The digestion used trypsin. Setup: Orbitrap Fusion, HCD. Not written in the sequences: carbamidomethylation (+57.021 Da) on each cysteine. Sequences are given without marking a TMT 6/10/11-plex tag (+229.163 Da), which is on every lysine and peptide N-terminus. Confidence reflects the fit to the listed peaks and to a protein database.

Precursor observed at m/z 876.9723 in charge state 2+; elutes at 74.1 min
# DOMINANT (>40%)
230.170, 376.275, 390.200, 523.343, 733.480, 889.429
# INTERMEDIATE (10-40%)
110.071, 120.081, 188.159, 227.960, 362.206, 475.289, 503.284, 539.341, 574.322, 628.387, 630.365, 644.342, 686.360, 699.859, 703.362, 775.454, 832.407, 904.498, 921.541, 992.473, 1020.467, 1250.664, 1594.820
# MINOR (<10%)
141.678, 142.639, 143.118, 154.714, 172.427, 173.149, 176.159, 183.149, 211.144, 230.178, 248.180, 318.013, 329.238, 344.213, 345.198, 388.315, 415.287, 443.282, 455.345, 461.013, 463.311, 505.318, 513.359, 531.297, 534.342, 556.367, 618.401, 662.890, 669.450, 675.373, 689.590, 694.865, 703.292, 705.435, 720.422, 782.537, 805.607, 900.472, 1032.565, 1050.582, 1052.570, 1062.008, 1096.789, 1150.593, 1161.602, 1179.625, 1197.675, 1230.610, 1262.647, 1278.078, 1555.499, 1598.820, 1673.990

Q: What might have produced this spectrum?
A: CIAEEGMPIFK
Chance of being right: 99%

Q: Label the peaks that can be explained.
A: y1 = 376.28 | y2 = 523.34 | y4 = 733.48 | y6 = 921.54 | y7 = 1050.58 | y8 = 1179.63 | y9 = 1250.66 | b1 = 390.20 | b2 = 503.28 | b3 = 574.32 | b4 = 703.36 | b5 = 832.41 | b6 = 889.43 | b7 = 1020.47 | b9 = 1230.61 | y7-H2O = 1032.57 | a1 = 362.21 | a2 = 475.29 | a4 = 675.37 | a7 = 992.47 | int(PI-CO) = 183.15 | int(PI) = 211.14 | Imm-F = 120.08 | intact tag = 230.17

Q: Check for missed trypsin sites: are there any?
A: No missed cleavages.

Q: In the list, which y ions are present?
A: y1, y2, y4, y6, y7, y8 and y9.